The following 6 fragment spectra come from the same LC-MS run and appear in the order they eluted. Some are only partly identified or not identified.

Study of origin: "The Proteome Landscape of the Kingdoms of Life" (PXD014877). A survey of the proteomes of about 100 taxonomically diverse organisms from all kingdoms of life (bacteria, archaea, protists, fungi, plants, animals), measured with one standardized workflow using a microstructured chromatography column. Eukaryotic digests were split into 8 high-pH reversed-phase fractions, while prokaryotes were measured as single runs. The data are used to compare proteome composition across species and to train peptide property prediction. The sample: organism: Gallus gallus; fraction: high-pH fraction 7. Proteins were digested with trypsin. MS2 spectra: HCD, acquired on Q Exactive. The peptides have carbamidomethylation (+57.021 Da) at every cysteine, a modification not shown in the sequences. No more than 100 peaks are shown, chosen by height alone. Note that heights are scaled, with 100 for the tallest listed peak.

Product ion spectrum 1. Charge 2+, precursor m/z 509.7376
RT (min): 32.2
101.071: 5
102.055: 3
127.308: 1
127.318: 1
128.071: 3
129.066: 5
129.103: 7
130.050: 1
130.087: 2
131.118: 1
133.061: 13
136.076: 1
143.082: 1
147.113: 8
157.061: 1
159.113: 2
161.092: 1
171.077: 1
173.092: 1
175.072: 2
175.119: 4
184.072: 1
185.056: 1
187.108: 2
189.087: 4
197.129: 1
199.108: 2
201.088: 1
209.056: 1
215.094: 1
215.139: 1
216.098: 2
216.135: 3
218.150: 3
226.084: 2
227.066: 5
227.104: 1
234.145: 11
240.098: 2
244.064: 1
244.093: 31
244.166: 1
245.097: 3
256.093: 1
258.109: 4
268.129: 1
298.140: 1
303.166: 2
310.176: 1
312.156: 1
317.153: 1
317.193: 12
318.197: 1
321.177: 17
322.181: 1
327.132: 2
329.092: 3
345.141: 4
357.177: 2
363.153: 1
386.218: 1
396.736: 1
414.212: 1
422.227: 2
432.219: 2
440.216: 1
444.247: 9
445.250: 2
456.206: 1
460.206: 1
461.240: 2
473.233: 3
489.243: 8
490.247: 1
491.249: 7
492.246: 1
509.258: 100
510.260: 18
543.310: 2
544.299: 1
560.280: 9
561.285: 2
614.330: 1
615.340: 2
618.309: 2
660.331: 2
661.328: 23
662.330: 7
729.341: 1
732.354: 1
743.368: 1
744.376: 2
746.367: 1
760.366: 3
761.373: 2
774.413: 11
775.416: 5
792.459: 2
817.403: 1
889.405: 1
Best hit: GAEGCVPEAK isolated at M+1 (0.75); other (0.25)
Measured neutral mass: 1017.461 Da (M+1 peak)
Assigned peaks: 101.071 a2, 102.055 immonium E, 129.066 b2, 129.103 y1-H2O, 130.087 y1-NH3, 147.113 y1, 218.150 y2, 240.098 b3-H2O, 258.109 b3, 444.247 y4, 445.250 y4 isotope, 543.310 y5, 760.366 y7, 761.373 y7 isotope, 889.405 y8

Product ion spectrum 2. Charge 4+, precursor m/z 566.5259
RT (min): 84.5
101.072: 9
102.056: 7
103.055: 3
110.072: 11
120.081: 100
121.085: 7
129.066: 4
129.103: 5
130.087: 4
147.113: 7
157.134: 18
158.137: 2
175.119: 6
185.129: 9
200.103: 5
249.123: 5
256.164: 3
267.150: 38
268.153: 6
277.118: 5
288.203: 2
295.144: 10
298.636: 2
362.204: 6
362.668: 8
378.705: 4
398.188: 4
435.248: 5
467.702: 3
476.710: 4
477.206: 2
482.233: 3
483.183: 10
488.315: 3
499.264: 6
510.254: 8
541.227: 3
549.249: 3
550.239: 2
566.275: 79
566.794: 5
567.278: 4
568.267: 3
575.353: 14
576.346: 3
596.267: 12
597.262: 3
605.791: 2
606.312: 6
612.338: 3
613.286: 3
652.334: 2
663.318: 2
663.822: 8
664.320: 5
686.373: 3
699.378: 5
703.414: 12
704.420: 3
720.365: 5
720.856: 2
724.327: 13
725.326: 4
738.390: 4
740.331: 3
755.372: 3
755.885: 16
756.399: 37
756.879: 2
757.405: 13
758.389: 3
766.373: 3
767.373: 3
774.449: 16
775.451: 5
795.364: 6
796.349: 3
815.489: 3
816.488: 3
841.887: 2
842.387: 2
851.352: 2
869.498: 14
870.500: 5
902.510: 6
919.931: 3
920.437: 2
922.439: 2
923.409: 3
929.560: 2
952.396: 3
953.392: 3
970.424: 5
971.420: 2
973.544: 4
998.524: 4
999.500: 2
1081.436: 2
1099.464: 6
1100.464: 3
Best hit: FFEGVSHSGSQTEIGSLHSQK isolated at M+1 (0.99)
Modifications: none | Calculated monoisotopic mass: 2261.0713 Da | Matched intensity: 54% | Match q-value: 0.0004 | Measured neutral mass: 2262.074 Da (M+1 peak)
Assigned peaks: 101.072 immonium Q, 102.056 immonium E, 110.072 immonium H, 120.081 immonium F, 121.085 immonium F isotope, 129.103 y1-H2O, 130.087 y1-NH3, 147.113 y1, 249.123 internal FE-CO, 267.150 a2, 268.153 a2 isotope, 277.118 internal FE, 295.144 b2, 362.204 y3, 378.705 y7(2+), 435.248 y8(2+), 482.233 y4-NH3, 499.264 y4, 566.275 precursor(4+), 663.318 b19(3+), 699.378 y6, 720.856 y14-H2O(2+), 738.390 y7-H2O, 756.399 y7, 757.405 y7 isotope, 869.498 y8, 870.500 y8 isotope, 998.524 y9

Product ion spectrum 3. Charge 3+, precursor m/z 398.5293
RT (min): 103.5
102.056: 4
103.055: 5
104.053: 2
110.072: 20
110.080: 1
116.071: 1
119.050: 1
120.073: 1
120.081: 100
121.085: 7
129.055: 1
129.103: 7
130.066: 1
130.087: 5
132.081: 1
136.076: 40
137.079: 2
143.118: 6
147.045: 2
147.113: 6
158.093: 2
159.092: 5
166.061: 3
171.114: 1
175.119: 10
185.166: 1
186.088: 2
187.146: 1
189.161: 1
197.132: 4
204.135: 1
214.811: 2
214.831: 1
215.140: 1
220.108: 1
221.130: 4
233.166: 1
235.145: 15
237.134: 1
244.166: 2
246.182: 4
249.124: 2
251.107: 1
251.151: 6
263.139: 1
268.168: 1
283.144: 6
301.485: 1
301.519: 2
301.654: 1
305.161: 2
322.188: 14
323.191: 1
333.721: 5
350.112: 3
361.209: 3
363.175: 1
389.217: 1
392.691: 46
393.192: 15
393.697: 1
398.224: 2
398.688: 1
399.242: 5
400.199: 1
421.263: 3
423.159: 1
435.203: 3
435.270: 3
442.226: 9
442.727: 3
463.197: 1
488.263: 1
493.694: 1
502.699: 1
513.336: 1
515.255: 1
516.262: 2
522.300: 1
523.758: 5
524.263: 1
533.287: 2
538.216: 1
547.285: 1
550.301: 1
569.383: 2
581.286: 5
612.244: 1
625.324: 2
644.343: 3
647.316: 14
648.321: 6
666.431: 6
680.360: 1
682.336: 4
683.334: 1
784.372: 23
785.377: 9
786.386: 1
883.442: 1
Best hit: FYVHN[Ammonia-loss]DIFR (0.75); other (0.25)
Measured neutral mass: 1192.566 Da
Assigned peaks: 110.072 immonium H, 120.081 immonium F, 121.085 immonium F isotope, 136.076 immonium Y, 137.079 immonium Y isotope, 158.093 y1-NH3, 175.119 y1, 235.145 internal YV-CO, 237.134 internal VH, 263.139 internal YV, 283.144 a2, 305.161 y2-NH3, 322.188 y2, 323.191 y2 isotope, 350.112 internal HN[Ammonia-loss]D, 392.691 y6(2+), 393.192 y6(2+) isotope, 393.697 y6(2+) 2nd isotope, 400.199 internal YVH, 435.270 y3, 442.226 y7(2+), 442.727 y7(2+) isotope, 463.197 internal HN[Ammonia-loss]DI, 523.758 y8(2+), 524.263 y8(2+) isotope, 550.301 y4, 647.316 y5, 648.321 y5 isotope, 784.372 y6, 785.377 y6 isotope, 786.386 y6 2nd isotope, 883.442 y7

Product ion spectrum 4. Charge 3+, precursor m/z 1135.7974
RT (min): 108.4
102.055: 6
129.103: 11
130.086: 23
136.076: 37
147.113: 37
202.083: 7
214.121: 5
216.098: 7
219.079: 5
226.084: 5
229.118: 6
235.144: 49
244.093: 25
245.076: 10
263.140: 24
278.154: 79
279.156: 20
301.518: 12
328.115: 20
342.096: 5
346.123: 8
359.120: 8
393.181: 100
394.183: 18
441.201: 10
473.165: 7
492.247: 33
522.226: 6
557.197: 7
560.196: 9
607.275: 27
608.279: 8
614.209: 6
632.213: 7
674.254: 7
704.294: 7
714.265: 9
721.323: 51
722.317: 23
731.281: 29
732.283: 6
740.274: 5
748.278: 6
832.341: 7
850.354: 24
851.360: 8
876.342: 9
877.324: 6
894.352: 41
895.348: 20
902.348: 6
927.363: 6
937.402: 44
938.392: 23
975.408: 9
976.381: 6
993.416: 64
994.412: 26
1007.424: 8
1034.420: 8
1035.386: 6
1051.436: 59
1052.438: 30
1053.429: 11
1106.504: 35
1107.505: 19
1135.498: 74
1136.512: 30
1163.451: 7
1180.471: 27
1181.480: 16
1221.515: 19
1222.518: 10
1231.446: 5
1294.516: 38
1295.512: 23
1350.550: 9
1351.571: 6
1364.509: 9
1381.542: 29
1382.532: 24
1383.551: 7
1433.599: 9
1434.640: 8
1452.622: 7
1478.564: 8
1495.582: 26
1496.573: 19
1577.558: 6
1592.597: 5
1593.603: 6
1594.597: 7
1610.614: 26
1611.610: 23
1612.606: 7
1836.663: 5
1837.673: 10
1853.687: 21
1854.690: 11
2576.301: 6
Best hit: YVGSDDEQVLDETVNEDNSNENSENDVDMK isolated at M+2 (0.70); YVGSDDEQVLDETVN[Deamidated]EDNSNENSENDVDMK isolated at M+1 (0.25)
Deamidation and a 13C precursor both add about 1 Da.
Measured neutral mass: 3404.370 Da (M+2 peak)
Assigned peaks, assuming the first: 102.055 immonium E, 129.103 y1-H2O, 130.086 y1-NH3, 136.076 immonium Y, 147.113 y1, 202.083 internal NS, 214.121 internal VN, 216.098 internal NE-CO, 226.084 internal NE-H2O, 229.118 internal LD, 235.144 a2, 244.093 internal NE, 245.076 internal DE, 263.140 b2, 278.154 y2, 279.156 y2 isotope, 328.115 internal DET-H2O, 346.123 internal DET, 359.120 internal NED, 393.181 y3, 394.183 y3 isotope, 473.165 internal NEDN, 492.247 y4, 522.226 b5, 607.275 y5, 608.279 y5 isotope, 704.294 y6-NH3, 721.323 y6, 748.278 b7-H2O, 832.341 y7-H2O, 850.354 y7, 851.360 y7 isotope, 876.342 b8-H2O, 877.324 b8-NH3, 894.352 b8, 895.348 b8 isotope, 927.363 y16(2+), 937.402 y8, 975.408 b9-H2O, 976.381 b9-NH3, 993.416 b9, 994.412 b9 isotope, 1034.420 y9-NH3, 1051.436 y9, 1052.438 y9 isotope, 1106.504 b10, 1107.505 b10 isotope, 1163.451 y10-NH3, 1180.471 y10, 1181.480 y10 isotope, 1221.515 b11, 1222.518 b11 isotope, 1294.516 y11, 1295.512 y11 isotope, 1350.550 b12, 1364.509 y12-NH3, 1381.542 y12, 1433.599 b13-H2O, 1478.564 y13-NH3, 1495.582 y13, 1496.573 y13 isotope, 1592.597 y14-H2O, 1593.603 y14-NH3, 1594.597 y14-NH3 isotope, 1610.614 y14, 1611.610 y14 isotope, 1612.606 y14 2nd isotope, 1836.663 y16-NH3, 1837.673 y16-NH3 isotope, 1853.687 y16, 1854.690 y16 isotope

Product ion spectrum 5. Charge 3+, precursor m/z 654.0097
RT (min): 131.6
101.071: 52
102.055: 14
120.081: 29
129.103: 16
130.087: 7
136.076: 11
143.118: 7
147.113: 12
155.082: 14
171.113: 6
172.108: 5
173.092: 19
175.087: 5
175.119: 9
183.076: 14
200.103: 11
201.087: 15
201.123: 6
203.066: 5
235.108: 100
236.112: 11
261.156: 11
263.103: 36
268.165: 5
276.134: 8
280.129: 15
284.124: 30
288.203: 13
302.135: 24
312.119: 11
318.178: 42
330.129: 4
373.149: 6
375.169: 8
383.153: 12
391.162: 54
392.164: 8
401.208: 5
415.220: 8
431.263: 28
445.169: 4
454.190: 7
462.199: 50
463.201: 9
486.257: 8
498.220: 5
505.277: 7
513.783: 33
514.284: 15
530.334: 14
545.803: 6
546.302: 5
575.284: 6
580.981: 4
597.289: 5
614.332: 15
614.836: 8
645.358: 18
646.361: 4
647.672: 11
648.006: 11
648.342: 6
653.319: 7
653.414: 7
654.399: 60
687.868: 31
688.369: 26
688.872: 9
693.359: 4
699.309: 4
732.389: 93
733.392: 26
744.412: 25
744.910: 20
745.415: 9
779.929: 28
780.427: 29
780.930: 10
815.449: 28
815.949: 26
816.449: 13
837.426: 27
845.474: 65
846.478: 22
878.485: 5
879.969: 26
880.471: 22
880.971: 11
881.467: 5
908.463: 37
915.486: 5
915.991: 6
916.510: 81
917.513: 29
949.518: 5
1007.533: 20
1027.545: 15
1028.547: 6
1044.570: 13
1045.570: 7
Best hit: EAEAAIFHRQLFEELR isolated at M+1 (0.99)
Modifications: none | Calculated monoisotopic mass: 1958.0010 Da | Matched intensity: 34% | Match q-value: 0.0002 | Measured neutral mass: 1959.007 Da (M+1 peak)
Assigned peaks: 101.071 immonium Q, 102.055 a1, 120.081 immonium F, 173.092 a2, 175.119 y1, 183.076 b2-H2O, 201.087 b2, 288.203 y2, 302.135 a3, 312.119 b3-H2O, 330.129 b3, 383.153 b4-H2O, 454.190 b5-H2O, 545.803 y8(2+), 546.302 y8(2+) isotope, 614.332 y9(2+), 614.836 y9(2+) isotope, 647.672 precursor-H2O(3+), 648.006 precursor-H2O(3+) isotope, 648.342 precursor-H2O(3+) 2nd isotope, 687.868 y10(2+), 688.369 y10(2+) isotope, 688.872 y10(2+) 2nd isotope, 693.359 y5, 744.412 y11(2+), 744.910 y11(2+) isotope, 745.415 y11(2+) 2nd isotope, 779.929 y12(2+), 780.427 y12(2+) isotope, 780.930 y12(2+) 2nd isotope, 815.449 y13(2+), 815.949 y13(2+) isotope, 816.449 y13(2+) 2nd isotope, 879.969 y14(2+), 880.471 y14(2+) isotope, 880.971 y14(2+) 2nd isotope, 881.467 y14(2+) 3rd isotope, 915.486 y15(2+), 915.991 y15(2+) isotope

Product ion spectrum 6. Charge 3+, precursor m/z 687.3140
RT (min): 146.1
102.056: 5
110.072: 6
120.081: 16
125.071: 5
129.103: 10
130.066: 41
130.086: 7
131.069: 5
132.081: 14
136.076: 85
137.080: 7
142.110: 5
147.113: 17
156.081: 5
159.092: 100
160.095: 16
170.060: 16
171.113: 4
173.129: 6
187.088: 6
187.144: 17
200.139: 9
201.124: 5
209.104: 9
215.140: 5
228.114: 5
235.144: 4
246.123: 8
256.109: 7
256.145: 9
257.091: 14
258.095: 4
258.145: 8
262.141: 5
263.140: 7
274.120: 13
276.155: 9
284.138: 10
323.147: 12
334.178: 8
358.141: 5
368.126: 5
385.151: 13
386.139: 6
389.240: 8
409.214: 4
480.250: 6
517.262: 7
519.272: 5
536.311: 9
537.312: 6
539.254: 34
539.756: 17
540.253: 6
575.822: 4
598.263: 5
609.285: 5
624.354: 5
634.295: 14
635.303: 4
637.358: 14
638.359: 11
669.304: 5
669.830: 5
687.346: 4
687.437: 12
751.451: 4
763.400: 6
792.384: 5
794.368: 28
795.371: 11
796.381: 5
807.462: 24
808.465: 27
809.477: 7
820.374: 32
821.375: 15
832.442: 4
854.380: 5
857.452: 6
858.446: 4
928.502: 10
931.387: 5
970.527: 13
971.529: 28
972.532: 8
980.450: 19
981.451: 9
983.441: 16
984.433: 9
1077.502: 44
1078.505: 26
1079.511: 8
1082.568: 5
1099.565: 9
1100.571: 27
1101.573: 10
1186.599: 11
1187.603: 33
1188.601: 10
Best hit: AHNPVDWYPWGQEAFDK (0.99)
Modifications: none | Calculated monoisotopic mass: 2058.9224 Da | Mass error: -1.1 ppm | Matched intensity: 51% | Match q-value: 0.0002 | Measured neutral mass: 2058.920 Da
Assigned peaks: 102.056 immonium E, 110.072 immonium H, 120.081 immonium F, 129.103 y1-H2O, 130.086 y1-NH3, 136.076 immonium Y, 137.080 immonium Y isotope, 147.113 y1, 159.092 immonium W, 160.095 immonium W isotope, 209.104 b2, 256.145 internal PW-CO, 262.141 y2, 284.138 internal PW, 323.147 b3, 409.214 y3, 480.250 y4, 519.272 b5, 539.254 y9(2+), 539.756 y9(2+) isotope, 540.253 y9(2+) 2nd isotope, 598.263 internal PWGQE, 609.285 y5, 634.295 b6, 635.303 b6 isotope, 669.304 internal PWGQEA, 792.384 a7, 794.368 y7, 795.371 y7 isotope, 796.381 y7 2nd isotope, 820.374 b7, 821.375 b7 isotope, 980.450 y8, 981.451 y8 isotope, 983.441 b8, 1077.502 y9, 1078.505 y9 isotope, 1079.511 y9 2nd isotope